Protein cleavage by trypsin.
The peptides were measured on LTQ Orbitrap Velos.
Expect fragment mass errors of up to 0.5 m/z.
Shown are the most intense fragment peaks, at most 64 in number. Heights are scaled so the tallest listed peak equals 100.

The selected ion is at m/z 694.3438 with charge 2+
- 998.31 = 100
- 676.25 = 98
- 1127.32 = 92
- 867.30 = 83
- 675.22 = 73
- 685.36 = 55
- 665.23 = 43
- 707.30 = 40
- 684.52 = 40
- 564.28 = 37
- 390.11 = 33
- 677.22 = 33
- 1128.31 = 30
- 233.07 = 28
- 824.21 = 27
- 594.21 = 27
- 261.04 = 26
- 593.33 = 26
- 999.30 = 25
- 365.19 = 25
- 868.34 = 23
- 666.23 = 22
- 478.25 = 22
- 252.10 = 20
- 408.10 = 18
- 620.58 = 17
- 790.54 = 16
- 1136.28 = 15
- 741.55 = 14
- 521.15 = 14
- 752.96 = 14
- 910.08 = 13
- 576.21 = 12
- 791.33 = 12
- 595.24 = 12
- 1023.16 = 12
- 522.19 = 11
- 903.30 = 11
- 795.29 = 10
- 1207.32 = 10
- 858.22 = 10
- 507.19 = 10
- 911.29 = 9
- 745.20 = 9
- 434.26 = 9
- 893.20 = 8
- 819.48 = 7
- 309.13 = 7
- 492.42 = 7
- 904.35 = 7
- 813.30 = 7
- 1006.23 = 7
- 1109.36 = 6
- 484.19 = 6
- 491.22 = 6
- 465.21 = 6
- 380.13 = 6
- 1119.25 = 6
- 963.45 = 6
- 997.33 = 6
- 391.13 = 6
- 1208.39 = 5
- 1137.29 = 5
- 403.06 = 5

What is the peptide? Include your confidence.
FLEMC(cam)NDLLAR(+6) 99%

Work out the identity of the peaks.
252.10 = y2 +AR(+6), 365.19 = y3 +L, 478.25 = y4 +L, 593.33 = y5 +D, 707.30 = y6 +N, 867.30 = y7 +C(cam), 434.26 = y7(2+), 998.31 = y8 +M, 1127.32 = y9 +E, 564.28 = y9(2+), 261.04 = b2 +FL, 390.11 = b3 +E, 521.15 = b4 +M, 795.29 = b6 +C(cam)N, 1136.28 = b9 +DLL, 1207.32 = b10 +A, 576.21 = y5-NH3, 1109.36 = y9-H2O, 893.20 = b7-NH3, 1006.23 = b8-NH3, 1119.25 = b9-NH3, 233.07 = a2, 685.36 = p-H2O(2+), 391.13 = b3 iso1, 868.34 = y7 iso1, 999.30 = y8 iso1, 1128.31 = y9 iso1, 1137.29 = b9 iso1, 1208.39 = b10 iso1